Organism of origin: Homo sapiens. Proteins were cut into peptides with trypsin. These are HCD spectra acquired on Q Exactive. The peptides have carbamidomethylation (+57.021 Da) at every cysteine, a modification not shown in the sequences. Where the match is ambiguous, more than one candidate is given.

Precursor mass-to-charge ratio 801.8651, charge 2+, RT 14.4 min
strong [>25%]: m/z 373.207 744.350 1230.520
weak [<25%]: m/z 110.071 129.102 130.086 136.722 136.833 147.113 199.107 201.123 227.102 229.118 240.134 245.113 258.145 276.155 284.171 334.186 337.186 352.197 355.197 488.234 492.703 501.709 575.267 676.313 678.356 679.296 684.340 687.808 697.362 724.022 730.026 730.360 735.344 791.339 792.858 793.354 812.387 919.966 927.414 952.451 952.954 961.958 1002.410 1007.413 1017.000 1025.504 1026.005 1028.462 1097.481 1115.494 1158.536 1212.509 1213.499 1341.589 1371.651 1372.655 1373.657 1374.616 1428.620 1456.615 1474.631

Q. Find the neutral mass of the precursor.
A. By the relation M = (m/z − 1.00728) × 2, M is 1601.716 Da.

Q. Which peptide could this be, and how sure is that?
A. DLPNRTDDTSDPEK
ID confidence: 0.99

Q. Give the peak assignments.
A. y1 (147.113); y2 (276.155); y3 (373.207); y4 (488.234); y5 (575.267); y6 (676.313); y7 (791.339); y9 (1007.413); y12 (1374.616); y12++ (687.808); y13++ (744.350); b2 (229.118); b6 (697.362); b7 (812.387); b8 (927.414); b9 (1028.462); b10 (1115.494); b11 (1230.520); b13 (1456.615); y1-H2O (129.102); y1-NH3 (130.086); y2-H2O (258.145); y3-H2O (355.197); y12-NH3++ (679.296); y13-H2O++ (735.344); b10-H2O (1097.481); b11-H2O (1212.509); b11-NH3 (1213.499); a2 (201.123); a13 (1428.620); p-H2O++ (792.858); p-NH3++ (793.354); int. PE-CO (199.107); int. PE (227.102)

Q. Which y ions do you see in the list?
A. y1, y2, y3, y4, y5, y6, y7, y9, y12 and y13.